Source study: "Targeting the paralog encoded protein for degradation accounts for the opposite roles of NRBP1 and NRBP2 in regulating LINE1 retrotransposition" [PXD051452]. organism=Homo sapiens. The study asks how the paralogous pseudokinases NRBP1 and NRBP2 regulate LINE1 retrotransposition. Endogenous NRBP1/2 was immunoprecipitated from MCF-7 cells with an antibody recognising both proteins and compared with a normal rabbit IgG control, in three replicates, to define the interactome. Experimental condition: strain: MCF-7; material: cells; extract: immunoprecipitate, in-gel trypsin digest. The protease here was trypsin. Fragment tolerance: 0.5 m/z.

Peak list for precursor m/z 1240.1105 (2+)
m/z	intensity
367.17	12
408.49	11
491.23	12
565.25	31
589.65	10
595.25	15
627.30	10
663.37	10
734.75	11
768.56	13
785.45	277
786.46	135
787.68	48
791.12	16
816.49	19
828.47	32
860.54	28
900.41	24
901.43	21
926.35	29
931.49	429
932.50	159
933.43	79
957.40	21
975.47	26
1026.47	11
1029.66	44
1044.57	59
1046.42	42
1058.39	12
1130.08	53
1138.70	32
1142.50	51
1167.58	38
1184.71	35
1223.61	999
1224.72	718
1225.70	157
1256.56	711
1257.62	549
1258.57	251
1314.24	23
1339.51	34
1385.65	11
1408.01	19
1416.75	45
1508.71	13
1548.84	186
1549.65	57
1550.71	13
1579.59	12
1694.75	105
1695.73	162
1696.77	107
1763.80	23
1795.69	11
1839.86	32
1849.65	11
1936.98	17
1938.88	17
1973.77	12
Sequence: GRSELC[Carbamidomethyl]LDLPDPPEDPVALETR
Conf.: high, 90%
Modified residues: carbamidomethylation on C6 | Molecular formula: C105H171N29O38S | Bond coverage: 6 of 21 | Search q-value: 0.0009 | Protein: KN motif and ankyrin repeat domain-containing protein 2 (KANK2, Q63ZY3) | Protein positions: 244-265 | Neutral mass: 2478.206 Da | Stretches of unproven order: G1-D8, P10-D11, P16-R22
Peak labels:
785.45 y7
900.41 y8
1029.66 y9
1223.61 y11
1548.84 y14
931.49 b8
1044.57 b9
1256.56 b11
1694.75 b15
1763.80 a16
786.46 y7 iso1
932.50 b8 iso1
1224.72 y11 iso1
1257.62 b11 iso1
1549.65 y14 iso1